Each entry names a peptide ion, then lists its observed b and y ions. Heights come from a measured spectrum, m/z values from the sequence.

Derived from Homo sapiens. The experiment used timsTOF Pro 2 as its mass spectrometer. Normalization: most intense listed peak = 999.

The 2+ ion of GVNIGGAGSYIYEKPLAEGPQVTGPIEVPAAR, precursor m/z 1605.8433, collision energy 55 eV
852.494 = 771 "y8"; 1010.563 = 193 "y10"; 1334.743 = 175 "y13"; 1391.764 = 719 "y14"; 1591.844 = 999 "y16"

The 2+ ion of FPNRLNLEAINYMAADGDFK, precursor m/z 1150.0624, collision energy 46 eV
294.181 = 999 "y2"; 466.230 = 340 "y4"; 515.273 = 443 "b4"; 581.257 = 261 "y5"; 652.294 = 534 "y6"; 1017.435 = 386 "y9"; 1131.478 = 670 "y10"; 1282.690 = 568 "b11"

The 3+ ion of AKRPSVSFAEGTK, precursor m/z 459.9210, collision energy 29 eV
356.240 = 790 "b3"; 434.225 = 716 "y4"; 437.251 = 671 "b8^2+"; 505.262 = 745 "y5"; 639.394 = 999 "b6"; 652.330 = 641 "y6"; 739.362 = 716 "y7"

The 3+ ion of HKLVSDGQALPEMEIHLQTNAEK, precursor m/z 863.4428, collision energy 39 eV
266.161 = 999 "b2"; 276.155 = 300 "y2"; 347.193 = 222 "y3"; 379.245 = 955 "b3"; 433.230 = 144 "b8^2+"; 461.235 = 322 "y4"; 468.749 = 633 "b9^2+"; 470.746 = 588 "y8^2+"; 478.314 = 266 "b4"; 525.291 = 500 "b10^2+"
527.288 = 721 "y9^2+"; 562.283 = 677 "y5"; 565.346 = 133 "b5"; 573.817 = 721 "b11^2+"; 591.809 = 144 "y10^2+"; 638.338 = 677 "b12^2+"; 657.330 = 278 "y11^2+"; 680.373 = 766 "b6"; 690.342 = 955 "y6"; 703.858 = 444 "b13^2+"
768.380 = 111 "b14^2+"; 770.377 = 788 "y13^2+"; 803.426 = 122 "y7"; 826.919 = 111 "y14^2+"; 865.453 = 544 "b8"; 893.451 = 599 "b16^2+"; 936.490 = 389 "b9"; 940.485 = 488 "y8"; 949.993 = 400 "b17^2+"; 954.978 = 477 "y17^2+"
1012.491 = 111 "y18^2+"; 1014.023 = 289 "b18^2+"; 1049.574 = 544 "b10"; 1053.569 = 766 "y9"; 1056.007 = 122 "y19^2+"; 1105.542 = 300 "y20^2+"; 1121.568 = 655 "b20^2+"; 1157.086 = 111 "b21^2+"; 1162.084 = 233 "y21^2+"; 1182.611 = 477 "y10"
1221.608 = 677 "b22^2+"; 1226.131 = 511 "y22^2+"; 1275.669 = 833 "b12"; 1313.652 = 544 "y11"; 1442.694 = 377 "y12"; 1539.747 = 555 "y13"; 1652.831 = 155 "y14"